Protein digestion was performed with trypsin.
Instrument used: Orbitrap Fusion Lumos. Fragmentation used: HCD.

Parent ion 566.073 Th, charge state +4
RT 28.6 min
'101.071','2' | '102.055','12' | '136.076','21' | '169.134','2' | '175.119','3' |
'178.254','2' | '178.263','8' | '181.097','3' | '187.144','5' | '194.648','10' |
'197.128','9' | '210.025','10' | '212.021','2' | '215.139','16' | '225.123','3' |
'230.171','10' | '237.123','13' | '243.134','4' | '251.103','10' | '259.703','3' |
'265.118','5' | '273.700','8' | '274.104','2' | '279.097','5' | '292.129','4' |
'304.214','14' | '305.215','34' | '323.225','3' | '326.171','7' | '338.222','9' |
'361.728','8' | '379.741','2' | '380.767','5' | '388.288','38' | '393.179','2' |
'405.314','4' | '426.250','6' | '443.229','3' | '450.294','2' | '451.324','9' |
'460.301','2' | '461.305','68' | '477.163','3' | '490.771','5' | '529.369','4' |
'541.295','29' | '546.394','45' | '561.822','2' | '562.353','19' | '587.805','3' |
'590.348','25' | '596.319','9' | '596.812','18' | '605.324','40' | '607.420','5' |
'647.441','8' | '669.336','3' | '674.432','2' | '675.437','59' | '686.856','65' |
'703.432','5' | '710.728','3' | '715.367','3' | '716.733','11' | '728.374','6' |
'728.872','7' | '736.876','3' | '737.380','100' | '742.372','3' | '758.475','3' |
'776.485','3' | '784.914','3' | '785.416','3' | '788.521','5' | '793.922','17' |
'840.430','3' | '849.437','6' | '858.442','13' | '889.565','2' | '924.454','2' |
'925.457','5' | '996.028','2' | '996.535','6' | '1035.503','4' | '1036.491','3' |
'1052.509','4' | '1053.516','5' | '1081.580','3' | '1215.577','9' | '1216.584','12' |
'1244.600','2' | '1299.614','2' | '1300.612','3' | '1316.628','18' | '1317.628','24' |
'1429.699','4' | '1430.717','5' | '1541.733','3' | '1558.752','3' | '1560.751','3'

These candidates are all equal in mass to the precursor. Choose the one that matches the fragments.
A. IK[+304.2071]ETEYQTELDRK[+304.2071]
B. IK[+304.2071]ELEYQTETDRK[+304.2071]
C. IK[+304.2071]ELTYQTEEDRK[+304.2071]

The answer is IK[+304.2071]ELTYQTEEDRK[+304.2071], option C. The counts of b and y ions that match are 12 for A, 13 for B and 20 for C.

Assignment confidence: 99%
Explained peaks: 101.071 Q immonium, 102.055 E immonium, 136.076 Y immonium, 187.144 int. LT-CO, 197.128 int. LT-H2O, 215.139 int. LT, 225.123 int. EL-H2O, 237.123 int. TY-CO, 243.134 int. EL, 265.118 int. TY, 273.700 b2 2+, 292.129 int. YQ, 304.214 y2 2+, 305.215 cleaved tag, 338.222 b3 2+, 361.728 y3 2+, 393.179 int. TYQ, 426.250 y4 2+, 451.324 y1, 490.771 y5 2+, 529.369 b2-NH3, 541.295 y6 2+, 546.394 b2, 562.353 int. K[+304.2071]E, 596.319 y7-H2O 2+, 596.812 y7-NH3 2+, 605.324 y7 2+, 607.420 y2, 647.441 a3, 675.437 b3, 686.856 y8 2+, 716.733 y12 3+, 728.374 y9-H2O 2+, 728.872 y9-NH3 2+, 737.380 y9 2+, 776.485 int. K[+304.2071]ELT, 784.914 y10-H2O 2+, 785.416 y10-NH3 2+, 788.521 b4, 793.922 y10 2+, 849.437 y11-H2O 2+, 858.442 y11 2+, 889.565 b5, 1081.580 y6